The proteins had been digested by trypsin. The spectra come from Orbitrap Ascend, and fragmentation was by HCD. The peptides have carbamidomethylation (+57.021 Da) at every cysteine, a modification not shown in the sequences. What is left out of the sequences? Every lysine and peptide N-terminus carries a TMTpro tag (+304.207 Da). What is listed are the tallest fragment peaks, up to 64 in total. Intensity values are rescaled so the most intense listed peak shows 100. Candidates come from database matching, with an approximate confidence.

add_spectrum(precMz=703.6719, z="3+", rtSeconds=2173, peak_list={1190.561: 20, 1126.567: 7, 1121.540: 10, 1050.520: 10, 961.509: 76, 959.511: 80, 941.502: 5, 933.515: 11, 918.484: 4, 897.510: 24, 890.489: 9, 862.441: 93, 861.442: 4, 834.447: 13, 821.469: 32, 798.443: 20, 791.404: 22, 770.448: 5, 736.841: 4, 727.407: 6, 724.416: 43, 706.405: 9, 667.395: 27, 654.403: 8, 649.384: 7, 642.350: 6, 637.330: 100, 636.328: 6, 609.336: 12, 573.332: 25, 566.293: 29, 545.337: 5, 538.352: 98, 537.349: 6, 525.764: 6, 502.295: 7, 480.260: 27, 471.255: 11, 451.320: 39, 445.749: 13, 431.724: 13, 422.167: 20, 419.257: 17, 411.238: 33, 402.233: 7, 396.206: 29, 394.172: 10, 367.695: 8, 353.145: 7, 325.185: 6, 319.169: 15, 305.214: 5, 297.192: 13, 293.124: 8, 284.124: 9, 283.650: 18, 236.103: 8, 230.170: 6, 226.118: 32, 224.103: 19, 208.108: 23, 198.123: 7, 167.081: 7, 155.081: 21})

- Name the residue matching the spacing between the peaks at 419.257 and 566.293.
  The spacing comes out at 147.036. That corresponds to methionine (M) with oxidation, residue mass 147.035.

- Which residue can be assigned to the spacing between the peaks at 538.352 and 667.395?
  The gap comes to 129.043. The residue that fits is glutamate (E), residue mass 129.043.

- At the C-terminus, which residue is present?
  Lysine, symbol K.

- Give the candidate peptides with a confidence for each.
  NM(+15.99)APGAVCS(+79.97)PGESK
Confidence: secure, 99%

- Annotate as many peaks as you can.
  637.330 → b3
538.352 → y2
862.441 → b6
961.509 → b7
724.416 → y4
451.320 → y1
411.238 → y5++
821.469 → y5
226.118 → internal APG
566.293 → b2
667.395 → y3
573.332 → b3-CH4SO
897.510 → b7-CH4SO
791.404 → b5
155.081 → internal PG
1190.561 → b9-H3PO4
798.443 → b6-CH4SO
419.257 → b1
445.749 → y6-H3PO4++
834.447 → a6
609.336 → a3
933.515 → a7
1050.520 → y7-H3PO4
1121.540 → b8
890.489 → y6-H3PO4
284.124 → internal PGE
706.405 → y4-H2O
402.233 → y5-H2O++
502.295 → b2-CH4SO
649.384 → y3-H2O
727.407 → b5-CH4SO
525.764 → y7-H3PO4++
325.185 → internal PGAV
305.214 → cleaved tag
736.841 → y11++